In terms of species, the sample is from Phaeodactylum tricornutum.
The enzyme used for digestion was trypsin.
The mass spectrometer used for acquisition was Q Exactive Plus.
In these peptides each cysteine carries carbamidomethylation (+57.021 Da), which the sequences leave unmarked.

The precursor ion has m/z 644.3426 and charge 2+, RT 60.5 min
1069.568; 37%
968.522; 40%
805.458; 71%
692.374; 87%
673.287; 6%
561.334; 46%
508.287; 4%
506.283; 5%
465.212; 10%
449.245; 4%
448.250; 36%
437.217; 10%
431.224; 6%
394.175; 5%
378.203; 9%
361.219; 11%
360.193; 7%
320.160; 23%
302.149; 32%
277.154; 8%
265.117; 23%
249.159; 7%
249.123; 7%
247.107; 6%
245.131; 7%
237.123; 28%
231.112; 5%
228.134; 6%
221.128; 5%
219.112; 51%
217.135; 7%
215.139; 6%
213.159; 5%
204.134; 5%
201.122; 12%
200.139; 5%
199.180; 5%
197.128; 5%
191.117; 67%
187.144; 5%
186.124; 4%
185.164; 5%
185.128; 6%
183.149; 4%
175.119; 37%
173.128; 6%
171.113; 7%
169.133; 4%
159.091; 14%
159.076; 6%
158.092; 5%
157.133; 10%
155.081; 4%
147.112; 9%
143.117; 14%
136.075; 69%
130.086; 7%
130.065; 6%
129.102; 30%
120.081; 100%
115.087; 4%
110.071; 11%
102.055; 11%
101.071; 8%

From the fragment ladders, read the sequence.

The uncharged mass of the precursor at m/z 644.3426 (2+) is 1286.671 Da.

Series: y; read from: C-terminus; start: water plus a proton (19.018):
y1 175.119: +156.101 = R
y3 361.219: +186.100 = a gap (could be S + V, in either order)
y4 448.250: +87.031 = S
y5 561.334: +113.084 = L/I
y6 692.374: +131.040 = M
y7 805.458: +113.084 = L/I
y8 968.522: +163.064 = Y
y9 1069.568: +101.046 = T
Step from the last y ion to MH+: 218.11 = a gap (could be A + F, in either order)

Here is the b series, read from the N-terminus and starting from a proton (1.007):
b2 219.112: +218.105 = a gap (could be A + F, in either order)
b3 320.160: +101.048 = T

That gives [218.105 Da]TYLMLS[186.100 Da]R; these steps do not settle the rest. L = Leu or Ile.

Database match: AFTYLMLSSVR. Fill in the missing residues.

218.105: AF, 218.106 by calculation
186.100: SV, 186.100 by calculation
Peptide mass: 1286.669 Da (calculated).

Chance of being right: 99%
Explained peaks: 120.081 (Imm-F), 136.075 (Imm-Y), 158.092 (y1-NH3), 173.128 (internal LS-CO), 175.119 (y1), 191.117 (a2), 201.122 (internal LS), 217.135 (internal LM-CO), 219.112 (b2), 221.128 (internal FT-CO), 231.112 (internal FT-H2O), 237.123 (internal TY-CO), 245.131 (internal LM), 247.107 (internal TY-H2O), 249.123 (internal FT), 249.159 (internal YL-CO), 265.117 (internal TY), 277.154 (internal YL), 302.149 (b3-H2O), 320.160 (b3), 360.193 (internal TYL-H2O), 361.219 (y3), 378.203 (internal TYL), 431.224 (y4-NH3), 448.250 (y4), 465.212 (b4-H2O), 561.334 (y5), 692.374 (y6), 805.458 (y7), 968.522 (y8), 1069.568 (y9)